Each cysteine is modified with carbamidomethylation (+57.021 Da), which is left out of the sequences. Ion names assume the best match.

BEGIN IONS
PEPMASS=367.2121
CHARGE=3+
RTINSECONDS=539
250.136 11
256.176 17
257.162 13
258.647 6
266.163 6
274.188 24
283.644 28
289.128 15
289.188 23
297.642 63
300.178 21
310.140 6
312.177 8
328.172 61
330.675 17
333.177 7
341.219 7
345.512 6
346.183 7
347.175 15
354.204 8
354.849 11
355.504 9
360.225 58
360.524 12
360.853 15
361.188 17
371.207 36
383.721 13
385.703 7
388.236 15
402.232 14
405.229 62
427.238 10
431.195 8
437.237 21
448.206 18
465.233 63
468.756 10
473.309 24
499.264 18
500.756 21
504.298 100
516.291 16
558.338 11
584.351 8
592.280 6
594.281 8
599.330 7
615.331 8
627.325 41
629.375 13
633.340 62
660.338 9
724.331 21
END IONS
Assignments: b4^2 (250.136), b2 (256.176), y3 (289.188), y4 (360.225), b3 (371.207), b9-17^2 (468.756), y5 (473.309), b4 (499.264), y6-17 (584.351), a5 (599.330), b5 (627.325)
Top hit: RVDQQLAAAK 99%
Elemental formula: C46H82N16O15
Calculated monoisotopic mass: 1098.6146 Da
Error: -0.1 ppm
Share of listed intensity explained: 22%
Cleavages seen: 6 of 9
Source protein: Response regulator FrzS (frzS, Q1D4U9)
Taxon: Myxococcus xanthus
Neutral mass: 1098.614 Da
Order not fixed by the main ion series: R1-V2, A8-K10
Probably mixed in: RGNHEVMVR, 3+, precursor 366.53. Ions: y2 (274.188), b3 (328.172), y3 (405.229), b4 (465.233), y4 (504.298), b5 (594.281), y5 (633.340)

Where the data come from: Organism of origin: Myxococcus xanthus DK 1622. enzyme=trypsin. Instrument: Orbitrap Exploris 480; fragmentation: HCD.